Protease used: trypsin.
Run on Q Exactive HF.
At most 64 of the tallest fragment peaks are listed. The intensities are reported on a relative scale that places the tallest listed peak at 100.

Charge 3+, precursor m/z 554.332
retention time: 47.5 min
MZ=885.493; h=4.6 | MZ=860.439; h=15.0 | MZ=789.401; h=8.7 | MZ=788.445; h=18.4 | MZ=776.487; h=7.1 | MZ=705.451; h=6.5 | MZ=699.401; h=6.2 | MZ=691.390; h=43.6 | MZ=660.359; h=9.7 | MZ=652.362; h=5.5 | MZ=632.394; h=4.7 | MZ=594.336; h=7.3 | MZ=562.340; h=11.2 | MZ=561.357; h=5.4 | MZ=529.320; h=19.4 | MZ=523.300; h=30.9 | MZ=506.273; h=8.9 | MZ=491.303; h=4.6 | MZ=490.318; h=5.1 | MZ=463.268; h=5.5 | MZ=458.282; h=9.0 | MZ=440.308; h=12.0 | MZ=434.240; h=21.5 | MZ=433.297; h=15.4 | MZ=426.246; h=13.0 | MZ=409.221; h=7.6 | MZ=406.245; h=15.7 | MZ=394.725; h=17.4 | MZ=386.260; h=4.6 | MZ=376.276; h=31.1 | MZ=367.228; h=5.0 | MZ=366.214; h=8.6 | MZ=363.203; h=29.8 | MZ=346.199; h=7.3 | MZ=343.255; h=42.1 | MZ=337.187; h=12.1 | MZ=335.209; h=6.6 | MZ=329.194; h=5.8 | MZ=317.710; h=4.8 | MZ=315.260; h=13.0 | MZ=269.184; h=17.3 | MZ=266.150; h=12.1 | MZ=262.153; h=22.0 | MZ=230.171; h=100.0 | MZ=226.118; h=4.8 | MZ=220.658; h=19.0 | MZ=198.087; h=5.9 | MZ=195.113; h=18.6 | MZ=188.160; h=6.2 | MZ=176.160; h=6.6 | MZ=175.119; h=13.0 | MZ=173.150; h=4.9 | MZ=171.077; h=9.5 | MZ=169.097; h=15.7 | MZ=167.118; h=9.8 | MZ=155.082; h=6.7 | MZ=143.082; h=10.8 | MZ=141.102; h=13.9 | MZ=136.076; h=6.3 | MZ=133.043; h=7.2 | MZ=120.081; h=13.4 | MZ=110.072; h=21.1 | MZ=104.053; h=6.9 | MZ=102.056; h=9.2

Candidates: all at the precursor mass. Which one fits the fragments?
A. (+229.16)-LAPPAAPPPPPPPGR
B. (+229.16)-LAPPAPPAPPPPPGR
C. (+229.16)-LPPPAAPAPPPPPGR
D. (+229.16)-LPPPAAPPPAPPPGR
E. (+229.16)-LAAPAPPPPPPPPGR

(+229.16)-LPPPAAPPPAPPPGR, labeled D. The b and y ions that match come to 6 for A, 10 for B, 12 for C, 15 for D and 6 for E.

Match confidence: 99%
Explained peaks: 230.171 cleaved tag, 691.390 y7, 343.255 b1, 523.300 y5, 363.203 internal PPPA, 262.153 y5^2+, 434.240 internal PPPAA, 788.445 y8, 394.725 y8^2+, 175.119 y1, 315.260 a1, 426.246 y4, 337.187 internal PPAA, 266.150 internal PPA, 440.308 b2, 506.273 y5-NH3, 409.221 y4-NH3, 594.336 y6, 346.199 y7^2+, 776.487 b6, 705.451 b5, 329.194 y3, 885.493 y9